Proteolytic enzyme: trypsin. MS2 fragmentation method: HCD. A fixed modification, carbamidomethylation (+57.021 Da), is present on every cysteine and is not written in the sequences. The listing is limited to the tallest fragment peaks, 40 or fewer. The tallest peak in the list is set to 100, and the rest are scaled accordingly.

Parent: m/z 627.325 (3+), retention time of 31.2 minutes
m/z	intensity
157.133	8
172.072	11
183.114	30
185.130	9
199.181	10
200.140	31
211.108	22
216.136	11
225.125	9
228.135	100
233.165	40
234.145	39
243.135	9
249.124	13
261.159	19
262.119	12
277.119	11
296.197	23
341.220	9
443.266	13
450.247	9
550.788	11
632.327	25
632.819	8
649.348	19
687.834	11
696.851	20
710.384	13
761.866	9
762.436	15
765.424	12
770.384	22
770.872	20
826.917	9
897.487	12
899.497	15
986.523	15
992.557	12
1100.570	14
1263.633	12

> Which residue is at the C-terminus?
The residue is lysine (K).

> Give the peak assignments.
234.145: y2
649.348: y6
762.436: y7
899.497: y8
450.247: y8^2+
986.523: y9
1100.570: y10
550.788: y10^2+
1263.633: y11
632.327: y11^2+
770.384: y13^2+
826.917: y14^2+
228.135: b2
341.220: b3
216.136: y2-18
687.834: y12-18^2+
761.866: y13-17^2+
211.108: b2-17
200.140: a2
233.165: int(LF-28)
249.124: int(FE-28)
261.159: int(LF)
277.119: int(FE)

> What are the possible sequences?
LNLFEYNSHLNTSISK (near certain, 99%)

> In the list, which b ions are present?
b2 and b3.

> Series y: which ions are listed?
y2, y6, y7, y8, y9, y10, y11, y13 and y14.

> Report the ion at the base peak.
The peak at m/z 228.135 comes from b2, that is, the first 2 residues (LN), charge 1+.